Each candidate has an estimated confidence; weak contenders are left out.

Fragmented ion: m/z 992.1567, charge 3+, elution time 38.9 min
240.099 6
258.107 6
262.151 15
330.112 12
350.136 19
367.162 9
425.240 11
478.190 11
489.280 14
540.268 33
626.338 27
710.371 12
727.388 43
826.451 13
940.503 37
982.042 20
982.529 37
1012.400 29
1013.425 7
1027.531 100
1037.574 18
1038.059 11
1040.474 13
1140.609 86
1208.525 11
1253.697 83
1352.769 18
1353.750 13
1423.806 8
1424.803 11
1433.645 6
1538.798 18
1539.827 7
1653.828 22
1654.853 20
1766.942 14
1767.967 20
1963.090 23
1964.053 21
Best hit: YGEQAM[+15.9949]STQPVIDDAVLLSNVTHNLSR
Chance of being right: 99%
Modified residues: oxidation on M6; Elemental formula: C126H204N36O45S; Calculated monoisotopic mass: 2973.4502 Da; Cleavages seen: 15 of 26; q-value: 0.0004; From protein: leucine--tRNA ligase (LMXM_13_1100, E9APD4); Position in protein: 1006-1032; Protein's organism: Leishmania mexicana; Neutral mass: 2973.448 Da; Stretches of unproven order: Y1-E3, A5-Q9, P10-V11, I12-D14, N24-L25, S26-R27
What each peak is: 240.099 int EQ-H2O, 258.107 int EQ, 262.151 y2, 350.136 b3, 425.240 int PVID, 478.190 b4, 489.280 y4, 540.268 int PVIDD, 626.338 y5, 710.371 y6-NH3, 727.388 y6, 826.451 y7, 940.503 y8, 982.042 y18++, 1012.400 b9, 1027.531 y9, 1140.609 y10, 1208.525 b11, 1253.697 y11, 1352.769 y12, 1423.806 y13, 1424.803 y13 iso1, 1766.942 y16, 1963.090 y18

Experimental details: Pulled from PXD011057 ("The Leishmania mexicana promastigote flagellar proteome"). The material is from Leishmania mexicana MHOM/GT/2001/U1103. Experimental condition: run type: fraction series; time: promastigote stage; material: deflagellated cell bodies; extract: detergent-soluble (1% octylglucoside supernatant); fraction: gel slice 3. Protease used: trypsin. The experiment used Q Exactive as its mass spectrometer.